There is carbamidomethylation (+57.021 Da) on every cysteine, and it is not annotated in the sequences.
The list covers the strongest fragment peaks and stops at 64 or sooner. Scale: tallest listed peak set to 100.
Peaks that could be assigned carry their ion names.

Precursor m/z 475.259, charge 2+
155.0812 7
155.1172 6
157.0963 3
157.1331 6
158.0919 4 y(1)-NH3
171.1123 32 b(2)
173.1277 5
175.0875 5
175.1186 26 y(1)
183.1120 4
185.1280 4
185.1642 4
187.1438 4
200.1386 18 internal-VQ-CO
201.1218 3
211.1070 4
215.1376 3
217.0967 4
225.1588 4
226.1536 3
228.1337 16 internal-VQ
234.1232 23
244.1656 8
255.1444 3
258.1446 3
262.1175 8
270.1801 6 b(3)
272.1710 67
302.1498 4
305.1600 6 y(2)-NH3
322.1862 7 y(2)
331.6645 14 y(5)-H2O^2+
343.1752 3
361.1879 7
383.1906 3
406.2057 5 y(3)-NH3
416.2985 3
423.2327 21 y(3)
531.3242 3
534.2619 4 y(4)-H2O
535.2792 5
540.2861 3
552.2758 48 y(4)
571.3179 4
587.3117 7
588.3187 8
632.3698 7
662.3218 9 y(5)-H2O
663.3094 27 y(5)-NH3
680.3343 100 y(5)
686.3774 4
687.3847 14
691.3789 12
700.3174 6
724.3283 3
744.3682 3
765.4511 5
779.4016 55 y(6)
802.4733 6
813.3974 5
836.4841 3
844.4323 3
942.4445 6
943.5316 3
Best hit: GLVQETFR (confidence 0.99)
Monoisotopic mass: 948.5029 Da | Bonds covered: 6 of 7 | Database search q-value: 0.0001 | Precursor neutral mass: 948.503 Da | Residues whose order the peaks leave open: G1-L2

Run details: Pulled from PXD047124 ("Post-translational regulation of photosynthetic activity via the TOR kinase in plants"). Species sampled: Nicotiana benthamiana. Digestion enzyme: trypsin. The mass spectrometer used was Q Exactive, with HCD as the fragmentation method.